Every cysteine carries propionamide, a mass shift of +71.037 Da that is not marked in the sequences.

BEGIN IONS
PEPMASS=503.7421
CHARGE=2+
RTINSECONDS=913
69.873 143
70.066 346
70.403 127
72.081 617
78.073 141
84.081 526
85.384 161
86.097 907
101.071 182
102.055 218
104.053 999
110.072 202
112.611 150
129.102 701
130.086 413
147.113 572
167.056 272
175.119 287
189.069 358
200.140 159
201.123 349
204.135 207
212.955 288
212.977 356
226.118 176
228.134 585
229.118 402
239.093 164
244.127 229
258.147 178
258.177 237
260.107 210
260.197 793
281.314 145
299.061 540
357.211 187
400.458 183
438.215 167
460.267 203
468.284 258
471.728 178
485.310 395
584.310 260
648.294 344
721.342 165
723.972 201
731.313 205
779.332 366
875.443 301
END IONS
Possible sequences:
1) MGAYGHSVGK	almost certain
Modified residues: none
Elemental formula: C43H67N13O13S
Calculated monoisotopic mass: 1005.4702 Da
Error: -0.5 ppm
Share of listed intensity explained: 38%
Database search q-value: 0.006
Protein match: Kynureninase (KYNU, A0A3Q1MGN6)
Taxon: Bos taurus
Measured neutral mass: 1005.470 Da
Explained peaks:
- 72.081: immonium V
- 84.081: immonium K-17
- 104.053: immonium M
- 110.072: immonium H
- 129.102: y1-18
- 130.086: y1-17
- 147.113: y1
- 189.069: b2
- 204.135: y2
- 226.118: int. SVG-18
- 244.127: int. SVG
- 260.107: b3
- 438.215: y9^2
- 584.310: y6
- 875.443: y9

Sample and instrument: Sample from Bos taurus. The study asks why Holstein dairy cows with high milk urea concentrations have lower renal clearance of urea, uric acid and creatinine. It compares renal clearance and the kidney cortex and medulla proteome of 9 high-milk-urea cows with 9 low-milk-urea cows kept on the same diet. Digestion: trypsin. Recorded on Q Exactive HF.